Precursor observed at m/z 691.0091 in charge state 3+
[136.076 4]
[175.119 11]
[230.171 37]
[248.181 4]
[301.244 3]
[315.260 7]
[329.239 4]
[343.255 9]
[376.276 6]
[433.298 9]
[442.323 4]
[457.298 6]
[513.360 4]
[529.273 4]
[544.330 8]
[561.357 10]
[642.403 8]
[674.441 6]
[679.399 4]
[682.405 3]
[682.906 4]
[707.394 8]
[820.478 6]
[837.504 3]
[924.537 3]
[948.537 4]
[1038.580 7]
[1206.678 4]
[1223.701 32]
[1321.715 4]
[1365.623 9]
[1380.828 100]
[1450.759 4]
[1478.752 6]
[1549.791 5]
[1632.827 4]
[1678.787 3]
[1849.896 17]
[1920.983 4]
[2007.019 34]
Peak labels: imm. Y (136.076), y1 (175.119), intact tag (230.171), a1 (301.244), b1 (329.239), b2 (442.323), b3 (513.360), y5-CH4SO (529.273), b4 (642.403), y11-CH4SO (1365.623), a10 (1450.759), b10 (1478.752), b11 (1549.791), b12-CH4SO (1632.827), y14-CH4SO (1678.787)
Putative IDs:
- [+229.1629]-VLAEMREQYEAM[+15.9949]AER | 85%
Mods: a TMT 6/10/11-plex tag on the N-terminus and oxidation on M12
Formula: C84[13C]4H144N23[15N]O29S2
Monoisotopic mass: 2070.0077 Da
Error: -1.1 ppm
Share of listed intensity explained: 26%
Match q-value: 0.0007
From protein: Keratin, type I cytoskeletal 13 (KRT13, P13646)
Residues: 273-287
Protein's organism: Homo sapiens
Measured neutral mass: 2070.005 Da
Residues whose order the peaks leave open: M5-E10, M12-E14

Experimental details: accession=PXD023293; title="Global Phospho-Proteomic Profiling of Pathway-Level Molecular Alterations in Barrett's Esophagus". The material is from Homo sapiens. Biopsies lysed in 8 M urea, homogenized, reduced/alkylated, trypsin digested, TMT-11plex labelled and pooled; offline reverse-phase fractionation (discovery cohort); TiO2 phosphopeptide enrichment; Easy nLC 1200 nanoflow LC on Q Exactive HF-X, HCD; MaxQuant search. Experimental condition: material: esophageal biopsy; multiplexed: Barrett's esophagus, paired adjacent normal and non-Barrett's control biopsies. Proteins were proteolysed with trypsin. What were the spectra measured on? Q Exactive HF-X. Charge deconvolution was applied to those fragments whose charge was readable.